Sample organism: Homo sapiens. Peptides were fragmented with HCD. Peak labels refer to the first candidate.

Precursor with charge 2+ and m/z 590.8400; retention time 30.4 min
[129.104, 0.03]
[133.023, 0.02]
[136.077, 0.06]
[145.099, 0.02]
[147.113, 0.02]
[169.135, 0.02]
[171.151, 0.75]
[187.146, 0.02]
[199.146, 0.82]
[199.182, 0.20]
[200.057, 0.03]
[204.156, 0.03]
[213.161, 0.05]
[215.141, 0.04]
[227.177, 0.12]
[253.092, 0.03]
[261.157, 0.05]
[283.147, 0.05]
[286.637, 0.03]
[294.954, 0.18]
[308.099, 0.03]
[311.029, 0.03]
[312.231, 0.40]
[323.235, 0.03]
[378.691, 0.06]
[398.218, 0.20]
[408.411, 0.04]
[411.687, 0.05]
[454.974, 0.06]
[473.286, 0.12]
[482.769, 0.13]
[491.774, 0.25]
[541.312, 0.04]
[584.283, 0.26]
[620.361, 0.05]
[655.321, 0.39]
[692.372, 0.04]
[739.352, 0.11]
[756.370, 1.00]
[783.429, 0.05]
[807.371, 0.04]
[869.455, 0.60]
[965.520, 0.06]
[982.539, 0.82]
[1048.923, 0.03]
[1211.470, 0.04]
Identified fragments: 147.11 = y1; 261.16 = y2; 398.22 = y3; 584.28 = y5; 655.32 = y6; 756.37 = y7; 378.69 = y7 2+; 869.46 = y8; 982.54 = y9; 491.77 = y9 2+; 541.31 = y10 2+; 199.15 = b2; 312.23 = b3; 129.10 = y1-H2O; 965.52 = y9-NH3; 482.77 = y9-H2O 2+; 171.15 = a2; 187.15 = internal LT-CO; 199.18 = internal LL-CO; 213.16 = internal VL; 215.14 = internal LT; 227.18 = internal LL
Interpretation: VVLLTAGEHNK
How sure: 90%
Next best: none
PTMs: none; Error: +3.6 ppm; Matched intensity: 84%; Bond coverage: 9 of 10; Protein: Aspartate--tRNA ligase, mitochondrial (DARS2, Q6PI48); Protein positions: 437-447; Taxon: Homo sapiens; Observed mass: 1179.665 Da; Stretches of unproven order: G7-E8